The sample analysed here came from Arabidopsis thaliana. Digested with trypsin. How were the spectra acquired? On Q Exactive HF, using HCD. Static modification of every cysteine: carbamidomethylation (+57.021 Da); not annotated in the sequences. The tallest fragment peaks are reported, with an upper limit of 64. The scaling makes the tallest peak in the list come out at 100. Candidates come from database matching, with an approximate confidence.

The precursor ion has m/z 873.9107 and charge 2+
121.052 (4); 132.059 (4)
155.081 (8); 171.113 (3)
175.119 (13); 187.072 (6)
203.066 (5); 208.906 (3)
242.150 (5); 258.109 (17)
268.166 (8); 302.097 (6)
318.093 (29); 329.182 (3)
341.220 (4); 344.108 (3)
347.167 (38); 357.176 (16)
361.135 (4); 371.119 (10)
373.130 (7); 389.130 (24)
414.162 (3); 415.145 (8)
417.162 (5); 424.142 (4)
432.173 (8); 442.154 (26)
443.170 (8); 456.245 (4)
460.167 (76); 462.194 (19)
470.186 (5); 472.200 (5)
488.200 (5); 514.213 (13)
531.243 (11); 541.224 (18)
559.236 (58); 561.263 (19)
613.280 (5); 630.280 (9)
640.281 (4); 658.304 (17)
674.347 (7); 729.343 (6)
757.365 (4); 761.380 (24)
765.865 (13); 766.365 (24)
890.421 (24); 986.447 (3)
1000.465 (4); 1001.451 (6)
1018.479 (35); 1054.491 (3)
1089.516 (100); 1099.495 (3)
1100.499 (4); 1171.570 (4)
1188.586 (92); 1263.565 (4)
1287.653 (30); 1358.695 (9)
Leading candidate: SDDAAVVAQESIVDGDR
Conf.: 0.99
Mods: none
Monoisotopic mass: 1745.8068 Da
Share of listed intensity explained: 81%
Backbone bonds with an ion: 14 of 16
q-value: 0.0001
Order not fixed by the main ion series: S1-D2, G15-D16
Peaks accounted for: 171.113: internal AV | 175.119: y1 | 187.072: internal DA | 203.066: b2 | 242.150: internal AAV | 258.109: internal QE | 302.097: internal DDA | 318.093: b3 | 341.220: internal AAVV | 347.167: y3 | 357.176: internal DAAV | 361.135: a4 | 371.119: b4-H2O | 389.130: b4 | 432.173: a5 | 442.154: b5-H2O | 460.167: b5 | 462.194: y4 | 531.243: a6 | 541.224: b6-H2O | 559.236: b6 | 561.263: y5 | 658.304: b7 | 674.347: y6 | 729.343: b8 | 761.380: y7 | 890.421: y8 | 986.447: b10 | 1000.465: y9-H2O | 1001.451: y9-NH3 | 1018.479: y9 | 1089.516: y10 | 1188.586: y11 | 1287.653: y12 | 1358.695: y13